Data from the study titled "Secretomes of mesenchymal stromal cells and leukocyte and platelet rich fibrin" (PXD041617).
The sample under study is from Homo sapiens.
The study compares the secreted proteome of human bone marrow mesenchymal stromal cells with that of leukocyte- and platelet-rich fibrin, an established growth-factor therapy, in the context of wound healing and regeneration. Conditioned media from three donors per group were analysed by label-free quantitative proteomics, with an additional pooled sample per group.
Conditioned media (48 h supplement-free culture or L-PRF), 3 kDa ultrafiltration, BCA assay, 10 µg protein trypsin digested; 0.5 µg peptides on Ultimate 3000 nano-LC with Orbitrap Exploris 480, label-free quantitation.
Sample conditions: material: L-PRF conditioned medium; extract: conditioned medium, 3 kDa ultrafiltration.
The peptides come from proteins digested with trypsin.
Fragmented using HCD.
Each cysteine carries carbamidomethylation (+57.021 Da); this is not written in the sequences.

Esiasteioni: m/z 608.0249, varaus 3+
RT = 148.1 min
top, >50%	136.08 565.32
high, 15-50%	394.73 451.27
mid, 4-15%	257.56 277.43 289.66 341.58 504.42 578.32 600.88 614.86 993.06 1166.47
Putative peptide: RVHANPLLIDVVTYLV - fairly high, 90%
Chemical formula: C85H140N22O22 | Calculated monoisotopic mass: 1821.0513 Da | Error: +0.9 ppm | Explained intensity: 75% | Taxon: Homo sapiens | Peptide ends: one end was not made by the enzyme
Peak labels: 565.32 b10 2+, 136.08 Imm-Y, 451.27 b8 2+, 394.73 b7 2+, 289.66 b5 2+, 578.32 b5, 614.86 b11 2+